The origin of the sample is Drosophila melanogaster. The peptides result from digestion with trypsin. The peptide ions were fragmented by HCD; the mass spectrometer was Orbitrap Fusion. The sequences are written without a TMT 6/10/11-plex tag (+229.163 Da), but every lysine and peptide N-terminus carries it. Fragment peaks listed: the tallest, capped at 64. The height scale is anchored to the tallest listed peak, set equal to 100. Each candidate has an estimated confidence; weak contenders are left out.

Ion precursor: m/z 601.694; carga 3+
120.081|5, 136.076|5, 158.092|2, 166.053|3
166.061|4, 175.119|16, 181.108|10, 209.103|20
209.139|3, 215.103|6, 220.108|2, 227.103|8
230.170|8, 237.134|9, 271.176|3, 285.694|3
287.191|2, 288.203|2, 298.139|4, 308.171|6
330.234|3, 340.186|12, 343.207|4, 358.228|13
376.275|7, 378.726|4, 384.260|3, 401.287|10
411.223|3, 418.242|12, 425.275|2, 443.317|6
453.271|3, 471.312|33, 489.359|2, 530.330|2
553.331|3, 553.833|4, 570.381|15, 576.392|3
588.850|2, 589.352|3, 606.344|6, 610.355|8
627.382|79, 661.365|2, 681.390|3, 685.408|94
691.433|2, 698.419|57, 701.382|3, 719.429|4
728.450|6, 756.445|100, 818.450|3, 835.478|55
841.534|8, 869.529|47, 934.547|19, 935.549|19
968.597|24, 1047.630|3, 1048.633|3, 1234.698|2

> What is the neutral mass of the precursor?
1802.060 Da, i.e. (m/z − 1.00728) × 3.

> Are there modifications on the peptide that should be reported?
No.

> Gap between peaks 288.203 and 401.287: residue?
They sit 113.084 apart, and that matches leucine or isoleucine (L/I) (residue mass 113.084).

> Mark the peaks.
175.119 = y1 +R, 288.203 = y2 +I, 401.287 = y3 +L, 530.330 = y4 +E, 627.382 = y5 +P, 698.419 = y6 +A, 835.478 = y7 +H, 418.242 = y7^2+, 934.547 = y8 +V, 1047.630 = y9 +I, 287.191 = b1 +G, 358.228 = b2 +A, 471.312 = b3 +I, 570.381 = b4 +V, 685.408 = b5 +D, 756.445 = b6 +A, 869.529 = b7 +I, 968.597 = b8 +V, 553.331 = b9^2+ +H, 588.850 = b10^2+ +A, 158.092 = y1-NH3, 271.176 = y2-NH3, 384.260 = y3-NH3, 610.355 = y5-NH3, 681.390 = y6-NH3, 818.450 = y7-NH3, 330.234 = a2, 443.317 = a3, 728.450 = a6, 841.534 = a7, 181.108 = int HA-CO, 209.103 = int HA, 209.139 = int VH-CO, 215.103 = int VD, 227.103 = int PE, 237.134 = int VH, 298.139 = int APE, 308.171 = int VHA, 340.186 = int PEL, 411.223 = int APEL, 453.271 = int PELI, 230.170 = intact tag, 553.833 = b9^2+ M+1, 589.352 = b10^2+ M+1, 935.549 = y8 M+1, 1048.633 = y9 M+1

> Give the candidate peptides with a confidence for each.
GAIVDAIVHAPELIR
Probability: 0.99

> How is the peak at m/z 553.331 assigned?
m/z 553.331 is b9^2+: the first 9 residues (GAIVDAIVH), charge 2+.

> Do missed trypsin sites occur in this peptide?
None were missed.

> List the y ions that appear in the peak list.
y1, y2, y3, y4, y5, y6, y7, y8 and y9.